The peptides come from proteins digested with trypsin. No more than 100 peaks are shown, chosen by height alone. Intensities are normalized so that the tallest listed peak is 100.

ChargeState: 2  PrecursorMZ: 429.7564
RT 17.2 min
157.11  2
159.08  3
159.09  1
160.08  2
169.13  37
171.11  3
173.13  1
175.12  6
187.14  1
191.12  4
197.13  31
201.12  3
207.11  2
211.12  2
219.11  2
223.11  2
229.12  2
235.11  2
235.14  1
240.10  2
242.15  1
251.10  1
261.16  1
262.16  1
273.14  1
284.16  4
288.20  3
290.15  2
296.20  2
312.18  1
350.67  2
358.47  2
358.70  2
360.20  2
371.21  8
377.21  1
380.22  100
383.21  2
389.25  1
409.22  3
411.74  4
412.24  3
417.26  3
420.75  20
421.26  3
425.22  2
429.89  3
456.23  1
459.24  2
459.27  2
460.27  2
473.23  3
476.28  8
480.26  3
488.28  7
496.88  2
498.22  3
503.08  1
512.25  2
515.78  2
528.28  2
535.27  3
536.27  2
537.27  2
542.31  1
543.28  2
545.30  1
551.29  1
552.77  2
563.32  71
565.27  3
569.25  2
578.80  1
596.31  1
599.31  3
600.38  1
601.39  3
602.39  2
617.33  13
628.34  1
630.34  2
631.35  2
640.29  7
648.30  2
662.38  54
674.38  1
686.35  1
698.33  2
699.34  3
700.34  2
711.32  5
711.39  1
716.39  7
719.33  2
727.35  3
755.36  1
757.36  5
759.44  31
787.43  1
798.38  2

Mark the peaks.
175.12: y1 +R
288.20: y2 +L
389.25: y3 +T
476.28: y4 +S
563.32: y5 +S
662.38: y6 +V
759.44: y7 +P
380.22: y7^2
197.13: b2 +VP
296.20: b3 +V
157.11: y1-18
545.30: y5-18
371.21: y7-18^2
169.13: a2
420.75: precursor-18^2
284.16: internal-PVS

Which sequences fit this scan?
VPVSSTLR (prob. 99%)